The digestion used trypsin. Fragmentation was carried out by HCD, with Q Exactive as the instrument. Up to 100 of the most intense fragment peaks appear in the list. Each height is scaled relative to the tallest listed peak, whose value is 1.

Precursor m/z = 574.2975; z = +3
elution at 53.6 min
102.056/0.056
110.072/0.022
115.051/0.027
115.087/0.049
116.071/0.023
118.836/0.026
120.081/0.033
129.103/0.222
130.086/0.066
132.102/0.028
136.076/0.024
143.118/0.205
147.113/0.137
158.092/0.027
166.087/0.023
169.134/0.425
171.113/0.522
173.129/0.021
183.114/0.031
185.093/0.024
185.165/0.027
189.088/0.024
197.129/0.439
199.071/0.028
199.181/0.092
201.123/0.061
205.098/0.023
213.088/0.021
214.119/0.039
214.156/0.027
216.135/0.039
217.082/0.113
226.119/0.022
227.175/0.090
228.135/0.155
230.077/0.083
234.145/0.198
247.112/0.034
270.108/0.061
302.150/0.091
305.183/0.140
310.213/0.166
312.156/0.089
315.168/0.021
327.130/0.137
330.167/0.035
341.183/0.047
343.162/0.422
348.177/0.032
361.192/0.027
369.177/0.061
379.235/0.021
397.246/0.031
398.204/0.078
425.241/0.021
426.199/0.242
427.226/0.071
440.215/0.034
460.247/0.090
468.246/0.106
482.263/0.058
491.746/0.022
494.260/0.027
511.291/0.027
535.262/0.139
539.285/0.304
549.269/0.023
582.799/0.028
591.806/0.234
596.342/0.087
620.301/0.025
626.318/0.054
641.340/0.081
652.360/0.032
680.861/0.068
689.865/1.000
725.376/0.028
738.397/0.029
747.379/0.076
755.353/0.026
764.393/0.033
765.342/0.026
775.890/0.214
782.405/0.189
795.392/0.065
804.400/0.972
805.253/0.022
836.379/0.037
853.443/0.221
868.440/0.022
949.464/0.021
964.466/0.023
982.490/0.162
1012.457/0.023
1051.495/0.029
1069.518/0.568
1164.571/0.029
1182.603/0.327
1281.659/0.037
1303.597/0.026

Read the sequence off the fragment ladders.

Precursor at m/z 574.2975 and 3+, hence neutral mass 1719.871 Da.

We read the y series from the C-terminus, starting from water plus a proton (19.018):
y1 147.113: +128.095 = K
y2 234.145: +87.032 = S
y3 305.183: +71.038 = A
y4 468.246: +163.063 = Y
y5 596.342: +128.096 = K
y 782.405: +186.063 = perhaps W, or A + D, or E + G (order unknown)
y 853.443: +71.038 = A
y 982.490: +129.047 = E
y 1069.518: +87.028 = S
y 1182.603: +113.085 = L/I
The gap from the last y ion to the whole peptide (MH+) is 538.27, which corresponds to an unassigned stretch

b series read N-terminus first; origin at a proton (1.007):
b2 171.113: +170.106 = perhaps A + V, or G + L/I (order unknown)
b3 228.135: +57.022 = G
b4 343.162: +115.027 = D
b5 440.215: +97.053 = P
b6 539.285: +99.070 = V
b 868.440: +329.155 = an unassigned stretch

Reading, N- to C-terminus: <170.106>GDPVLSEA<186.063>KYASK (unresolved stretches are given as masses). Mass does not tell L from I, so L stands for either.

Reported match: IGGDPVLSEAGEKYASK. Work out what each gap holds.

170.106: IG, 170.106 by calculation
186.063: GE, 186.064 by calculation
Peptide mass: 1719.868 Da (calculated).

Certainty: firm
Fragment matches: immonium E 102.056 | internal-GG 115.051 | y1-H2O 129.103 | y1-NH3 130.086 | immonium Y 136.076 | a2 143.118 | y1 147.113 | internal-PV-CO 169.134 | b2 171.113 | internal-LS-CO 173.129 | internal-LS-H2O 183.114 | internal-DP-CO 185.093 | internal-SE-CO 189.088 | internal-PV 197.129 | internal-SE-H2O 199.071 | internal-LS 201.123 | internal-DP 213.088 | y2-H2O 216.135 | internal-SE 217.082 | b3 228.135 | internal-GGD 230.077 | y2 234.145 | internal-GDP 270.108 | y3 305.183 | internal-PVL 310.213 | internal-DPV 312.156 | a4 315.168 | internal-GGDP 327.130 | internal-LSE 330.167 | b4 343.162 | internal-GDPV 369.177 | internal-PVLS 397.246 | internal-DPVL 425.241 | y8(2+) 427.226 | b5 440.215 | y4 468.246 | y9(2+) 491.746 | a6 511.291 | y10(2+) 535.262 | b6 539.285 | y11-H2O(2+) 582.799 | y11(2+) 591.806 | y5 596.342 | y12(2+) 641.340 | y13-H2O(2+) 680.861 | y13(2+) 689.865 | y14(2+) 747.379 | y7-H2O 764.393 | y15(2+) 775.890 | y7 782.405 | y16-H2O(2+) 795.392 | y16(2+) 804.400 | y8 853.443 | b9 868.440 | y9 982.490 | y10 1069.518 | y11 1182.603